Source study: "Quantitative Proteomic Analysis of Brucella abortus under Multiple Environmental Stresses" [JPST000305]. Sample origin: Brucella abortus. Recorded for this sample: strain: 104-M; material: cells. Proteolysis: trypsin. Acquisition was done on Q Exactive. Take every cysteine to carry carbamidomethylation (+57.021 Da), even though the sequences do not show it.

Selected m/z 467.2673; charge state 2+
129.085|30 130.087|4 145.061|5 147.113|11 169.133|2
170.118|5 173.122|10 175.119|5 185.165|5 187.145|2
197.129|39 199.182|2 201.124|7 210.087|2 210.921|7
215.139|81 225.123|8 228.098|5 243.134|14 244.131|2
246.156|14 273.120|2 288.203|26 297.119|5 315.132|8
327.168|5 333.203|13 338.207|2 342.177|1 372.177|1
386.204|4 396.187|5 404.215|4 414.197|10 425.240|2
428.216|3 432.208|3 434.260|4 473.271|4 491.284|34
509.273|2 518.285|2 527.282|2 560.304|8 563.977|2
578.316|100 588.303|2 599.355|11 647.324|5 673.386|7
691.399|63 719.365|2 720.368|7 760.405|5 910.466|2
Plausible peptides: {"EILSGTSVK": 0.99}
PTMs: none
Precursor error: +2.3 ppm
Share of listed intensity explained: 58%
Backbone bonds with an ion: 5 of 8
Organism: Brucella abortus
Observed mass: 932.520 Da
What each peak is: 130.087 is y(1)-NH3, 145.061 is int(SG), 147.113 is y(1), 201.124 is int(LS), 215.139 is a(2), 225.123 is b(2)-H2O, 243.134 is b(2), 338.207 is b(3)-H2O, 425.240 is b(4)-H2O, 434.260 is y(4), 473.271 is y(5)-H2O, 491.284 is y(5), 560.304 is y(6)-H2O, 578.316 is y(6), 673.386 is y(7)-H2O, 691.399 is y(7)